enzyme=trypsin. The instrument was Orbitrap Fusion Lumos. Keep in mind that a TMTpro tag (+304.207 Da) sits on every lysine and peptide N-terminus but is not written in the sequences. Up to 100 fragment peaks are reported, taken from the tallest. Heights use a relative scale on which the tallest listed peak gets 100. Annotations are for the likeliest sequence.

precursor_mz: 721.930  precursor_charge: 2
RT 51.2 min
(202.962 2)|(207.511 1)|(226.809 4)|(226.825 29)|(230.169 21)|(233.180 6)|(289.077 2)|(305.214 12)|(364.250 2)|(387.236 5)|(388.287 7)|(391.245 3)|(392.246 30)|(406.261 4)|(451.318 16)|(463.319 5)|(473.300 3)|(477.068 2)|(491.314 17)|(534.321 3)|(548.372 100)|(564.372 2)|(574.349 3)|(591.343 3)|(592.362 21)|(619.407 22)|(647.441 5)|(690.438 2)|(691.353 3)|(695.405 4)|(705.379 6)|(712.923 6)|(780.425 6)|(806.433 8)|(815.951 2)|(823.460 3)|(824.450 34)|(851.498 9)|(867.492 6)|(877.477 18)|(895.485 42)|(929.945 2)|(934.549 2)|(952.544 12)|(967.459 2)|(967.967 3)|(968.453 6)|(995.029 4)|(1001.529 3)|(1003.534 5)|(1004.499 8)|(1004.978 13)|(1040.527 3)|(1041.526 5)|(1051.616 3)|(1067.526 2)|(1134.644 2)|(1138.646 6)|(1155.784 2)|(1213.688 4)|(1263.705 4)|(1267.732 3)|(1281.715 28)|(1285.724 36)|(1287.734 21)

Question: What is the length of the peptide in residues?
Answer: A total of 8 residues.

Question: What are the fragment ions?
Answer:
y1 +K: 451.318
y2 +P: 548.372
y3 +A: 619.407
y5 +MT: 851.498
y6 +T: 952.544
y7 +V: 1051.616
b1 +S: 392.246
b2 +V: 491.314
b3 +T: 592.362
b5 +MT: 824.450
b6 +A: 895.485
b2-H2O: 473.300
b3-H2O: 574.349
b5-H2O: 806.433
b6-H2O: 877.477
a1: 364.250
a2: 463.319
a3: 564.372
a6: 867.492
p-H2O++: 712.923
intact tag: 305.214

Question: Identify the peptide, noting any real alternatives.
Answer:
#1 SVTMTAPK (confident, 99%)

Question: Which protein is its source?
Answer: 23S rRNA methyltransferase (Bd1632, Q6MMJ6), residues 60 to 67.

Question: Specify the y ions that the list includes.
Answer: y1, y2, y3, y5, y6 and y7.

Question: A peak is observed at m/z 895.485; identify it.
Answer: At m/z 895.485 the ion is b6, which denotes the first 6 residues (SVTMTA), charge 1+.

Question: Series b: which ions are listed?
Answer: b1, b2, b3, b5 and b6.